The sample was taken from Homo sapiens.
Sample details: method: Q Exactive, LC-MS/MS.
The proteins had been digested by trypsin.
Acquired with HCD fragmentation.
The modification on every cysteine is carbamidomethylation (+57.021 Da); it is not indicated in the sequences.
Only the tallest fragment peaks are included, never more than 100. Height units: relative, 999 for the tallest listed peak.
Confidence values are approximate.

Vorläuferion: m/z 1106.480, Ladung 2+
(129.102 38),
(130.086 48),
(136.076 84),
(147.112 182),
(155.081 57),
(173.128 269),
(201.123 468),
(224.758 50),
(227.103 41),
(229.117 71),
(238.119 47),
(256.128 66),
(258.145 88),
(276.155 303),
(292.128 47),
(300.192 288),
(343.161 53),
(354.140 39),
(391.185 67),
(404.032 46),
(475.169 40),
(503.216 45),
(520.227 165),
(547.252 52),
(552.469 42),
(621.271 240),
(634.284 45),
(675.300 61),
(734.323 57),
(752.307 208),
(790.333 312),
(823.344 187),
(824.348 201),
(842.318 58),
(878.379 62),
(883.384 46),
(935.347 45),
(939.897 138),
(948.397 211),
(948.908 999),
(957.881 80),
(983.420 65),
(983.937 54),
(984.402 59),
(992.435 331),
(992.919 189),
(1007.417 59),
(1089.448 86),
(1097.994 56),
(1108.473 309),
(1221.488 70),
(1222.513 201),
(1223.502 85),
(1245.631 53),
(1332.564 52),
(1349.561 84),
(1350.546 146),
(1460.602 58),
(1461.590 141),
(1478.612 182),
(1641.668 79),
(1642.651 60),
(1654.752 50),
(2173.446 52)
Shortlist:
1. VESPGTYQQ(+0.98)DPWAMTDEEK | 75%
2. VESPGTYQ(+0.98)QDPWAMTDEEK | 10%
These differ only in where the modification sits.
Source protein: AH receptor-interacting protein (AIP, O00170)
Species: Homo sapiens
Identified fragments (top candidate): 147.112 = y1; 276.155 = y2; 520.227 = y4; 621.271 = y5; 752.307 = y6; 823.344 = y7; 1221.488 = y10; 1350.546 = y11; 1478.612 = y12; 1641.668 = y13; 948.908 = y16++; 992.435 = y17++; 229.117 = b2; 734.323 = b7; 129.102 = y1-H2O; 130.086 = y1-NH3; 258.145 = y2-H2O; 1332.564 = y11-H2O; 1460.602 = y12-H2O; 1461.590 = y12-NH3; 939.897 = y16-H2O++; 983.420 = y17-H2O++; 1089.448 = b10-NH3; 201.123 = a2; 155.081 = PG internal; 238.119 = PGT-H2O internal; 256.128 = PGT internal; 292.128 = YQ internal; 343.161 = SPGT internal; 475.169 = TDEE internal; 547.252 = PGTYQ internal; 136.076 = Y immonium